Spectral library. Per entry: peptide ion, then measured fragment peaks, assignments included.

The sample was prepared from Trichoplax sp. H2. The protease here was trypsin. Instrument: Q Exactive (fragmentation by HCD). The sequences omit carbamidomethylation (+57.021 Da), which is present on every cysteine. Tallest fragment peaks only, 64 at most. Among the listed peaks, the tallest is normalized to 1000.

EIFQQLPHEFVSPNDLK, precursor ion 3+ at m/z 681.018
mz=96.75; height=65
mz=96.76; height=58
mz=101.07; height=197; assignment=immonium Q
mz=102.06; height=149; assignment=a1
mz=104.05; height=40
mz=110.07; height=109; assignment=immonium H
mz=120.08; height=1000; assignment=immonium F
mz=129.07; height=123
mz=129.10; height=286; assignment=y1-H2O
mz=130.09; height=155; assignment=y1-NH3
mz=136.08; height=88
mz=141.07; height=33
mz=147.11; height=301; assignment=y1
mz=157.10; height=37
mz=157.13; height=152
mz=165.10; height=131
mz=169.06; height=36
mz=169.13; height=61
mz=175.12; height=152
mz=183.15; height=40
mz=185.13; height=101
mz=185.16; height=144
mz=197.13; height=242
mz=199.18; height=69
mz=201.12; height=185
mz=213.16; height=36
mz=214.12; height=33
mz=215.14; height=703; assignment=a2
mz=225.12; height=65; assignment=b2-H2O
mz=227.17; height=39
mz=229.12; height=41
mz=235.12; height=129
mz=240.10; height=32
mz=242.15; height=38
mz=243.13; height=182; assignment=b2
mz=259.11; height=35
mz=260.20; height=219; assignment=y2
mz=276.13; height=230
mz=284.09; height=185
mz=302.10; height=261
mz=369.18; height=304
mz=387.19; height=161
mz=391.19; height=115
mz=397.17; height=109
mz=404.19; height=110; assignment=internal FQQ
mz=415.18; height=124
mz=520.23; height=103
mz=586.32; height=77; assignment=y5
mz=593.30; height=74; assignment=y10++
mz=633.32; height=200
mz=641.82; height=83; assignment=y11++
mz=673.35; height=90; assignment=y6
mz=746.41; height=130
mz=815.43; height=31
mz=817.91; height=36; assignment=y14-NH3++
mz=818.42; height=33
mz=833.43; height=561
mz=919.48; height=109; assignment=y8
mz=946.52; height=398
mz=963.84; height=33
mz=979.48; height=65
mz=1023.44; height=30
mz=1048.52; height=65; assignment=y9
mz=1282.62; height=75
Assignment confidence: firm